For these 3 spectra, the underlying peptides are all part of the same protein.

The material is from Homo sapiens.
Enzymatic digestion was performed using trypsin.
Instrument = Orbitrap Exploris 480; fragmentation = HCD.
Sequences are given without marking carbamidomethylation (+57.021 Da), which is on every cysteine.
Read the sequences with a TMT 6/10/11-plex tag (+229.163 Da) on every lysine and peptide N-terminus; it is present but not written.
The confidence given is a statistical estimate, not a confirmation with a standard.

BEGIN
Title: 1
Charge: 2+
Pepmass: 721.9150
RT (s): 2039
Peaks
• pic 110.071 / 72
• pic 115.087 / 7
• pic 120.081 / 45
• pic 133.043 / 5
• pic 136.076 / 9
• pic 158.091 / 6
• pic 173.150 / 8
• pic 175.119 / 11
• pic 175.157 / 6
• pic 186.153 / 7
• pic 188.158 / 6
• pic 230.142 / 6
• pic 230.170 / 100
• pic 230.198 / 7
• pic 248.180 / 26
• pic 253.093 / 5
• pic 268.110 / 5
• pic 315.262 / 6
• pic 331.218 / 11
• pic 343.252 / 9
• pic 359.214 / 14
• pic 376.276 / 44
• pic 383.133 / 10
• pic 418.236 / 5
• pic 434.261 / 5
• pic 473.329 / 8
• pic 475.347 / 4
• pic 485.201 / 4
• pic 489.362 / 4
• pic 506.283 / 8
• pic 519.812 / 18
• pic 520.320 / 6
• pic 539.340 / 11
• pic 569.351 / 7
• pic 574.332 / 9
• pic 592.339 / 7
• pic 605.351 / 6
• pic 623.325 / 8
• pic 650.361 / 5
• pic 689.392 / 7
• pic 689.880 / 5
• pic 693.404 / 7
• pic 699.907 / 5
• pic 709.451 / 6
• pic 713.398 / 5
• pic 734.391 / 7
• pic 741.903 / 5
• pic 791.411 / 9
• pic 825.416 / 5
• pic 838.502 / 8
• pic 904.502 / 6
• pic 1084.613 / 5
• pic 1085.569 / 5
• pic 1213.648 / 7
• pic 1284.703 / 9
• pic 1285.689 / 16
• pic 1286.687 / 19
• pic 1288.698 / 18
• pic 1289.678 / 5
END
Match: EFVEGIYK
Chance of being right: 0.99
Assigned peaks:
ion	m/z
imm. F	120.081
imm. Y	136.076
tag ion	230.170
a1	331.218
b1	359.214
y1	376.276
b2	506.283
y2	539.340
b3	605.351
y4	709.451
parent-17^2	713.398
b4	734.391
b5	791.411
y5	838.502
b6	904.502
y7	1084.613

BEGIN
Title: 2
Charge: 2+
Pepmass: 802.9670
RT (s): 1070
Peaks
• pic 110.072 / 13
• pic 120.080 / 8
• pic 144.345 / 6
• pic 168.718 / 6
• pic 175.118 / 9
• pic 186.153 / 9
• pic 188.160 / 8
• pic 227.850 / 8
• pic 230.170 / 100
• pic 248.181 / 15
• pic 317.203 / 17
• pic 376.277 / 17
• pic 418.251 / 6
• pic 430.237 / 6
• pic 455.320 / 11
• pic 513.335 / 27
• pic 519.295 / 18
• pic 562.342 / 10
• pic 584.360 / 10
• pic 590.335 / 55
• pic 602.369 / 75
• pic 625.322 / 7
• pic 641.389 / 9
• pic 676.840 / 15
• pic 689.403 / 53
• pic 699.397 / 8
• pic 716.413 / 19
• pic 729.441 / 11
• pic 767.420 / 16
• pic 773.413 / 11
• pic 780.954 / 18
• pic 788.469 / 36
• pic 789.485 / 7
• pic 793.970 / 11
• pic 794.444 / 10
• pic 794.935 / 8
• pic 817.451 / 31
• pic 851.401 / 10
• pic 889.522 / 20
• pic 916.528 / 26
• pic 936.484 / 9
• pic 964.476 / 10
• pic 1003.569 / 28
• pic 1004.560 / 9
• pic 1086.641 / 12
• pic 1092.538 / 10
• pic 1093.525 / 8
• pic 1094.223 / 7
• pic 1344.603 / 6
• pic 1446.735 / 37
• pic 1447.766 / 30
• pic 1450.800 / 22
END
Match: STTAVVTNPKE
Chance of being right: 0.99
Assigned peaks:
ion	m/z
tag ion	230.170
b1	317.203
b2	418.251
int. PK	455.320
b3	519.295
a4	562.342
y3-18	584.360
b4	590.335
y3	602.369
b5	689.403
y4-17	699.397
y4	716.413
b10^2	729.441
b6	788.469
parent-18^2	793.970
parent-17^2	794.444
y5	817.451
b7	889.522
y6	916.528
b8	1003.569
y8	1086.641

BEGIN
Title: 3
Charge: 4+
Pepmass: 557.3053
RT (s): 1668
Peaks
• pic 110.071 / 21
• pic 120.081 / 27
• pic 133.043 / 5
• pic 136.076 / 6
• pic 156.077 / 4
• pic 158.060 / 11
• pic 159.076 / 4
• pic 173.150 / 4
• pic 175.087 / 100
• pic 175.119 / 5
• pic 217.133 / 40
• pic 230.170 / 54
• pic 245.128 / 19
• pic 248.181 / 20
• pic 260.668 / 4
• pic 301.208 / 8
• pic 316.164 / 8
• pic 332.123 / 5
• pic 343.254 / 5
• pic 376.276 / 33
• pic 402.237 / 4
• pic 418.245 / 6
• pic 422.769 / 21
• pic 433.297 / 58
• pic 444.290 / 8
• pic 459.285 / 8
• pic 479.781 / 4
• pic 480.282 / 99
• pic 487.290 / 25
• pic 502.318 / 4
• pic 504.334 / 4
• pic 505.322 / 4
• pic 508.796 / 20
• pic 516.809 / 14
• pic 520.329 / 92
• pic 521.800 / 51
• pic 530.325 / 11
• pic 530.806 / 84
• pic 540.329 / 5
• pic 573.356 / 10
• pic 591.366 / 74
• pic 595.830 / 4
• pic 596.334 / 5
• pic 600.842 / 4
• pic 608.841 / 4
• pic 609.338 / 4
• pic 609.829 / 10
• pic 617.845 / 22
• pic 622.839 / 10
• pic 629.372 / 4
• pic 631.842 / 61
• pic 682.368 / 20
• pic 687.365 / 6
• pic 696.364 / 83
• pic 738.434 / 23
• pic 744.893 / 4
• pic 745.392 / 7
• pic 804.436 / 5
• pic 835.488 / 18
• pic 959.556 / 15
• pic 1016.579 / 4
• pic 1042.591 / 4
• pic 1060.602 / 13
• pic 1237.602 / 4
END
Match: KAADDTW(ox)EPFASGK
Chance of being right: 0.90
Assigned peaks:
ion	m/z
imm. F	120.081
int. AS	159.076
int. PF-28	217.133
tag ion	230.170
int. PF	245.128
y3^2	260.668
int. PFA	316.164
int. W(ox)E	332.123
y1	376.276
y6^2	418.245
b4^2	422.769
y2	433.297
b5^2	480.282
y3-18	502.318
y3	520.329
b6-18^2	521.800
b6^2	530.806
y4-18	573.356
y4	591.366
b7-18^2	622.839
b7^2	631.842
b8-18^2	687.365
b8^2	696.364
y5	738.434
b9^2	744.893
y6	835.488
b5	959.556
b6-18	1042.591
b6	1060.602

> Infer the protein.
Transthyretin (TTR, P02766).

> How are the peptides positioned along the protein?
KAADDTWEPFASGK (55-68), EFVEGIYK (83-90), STTAVVTNPKE (137-147).

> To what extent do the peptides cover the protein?
Coverage: 33 of 147 residues, 22%.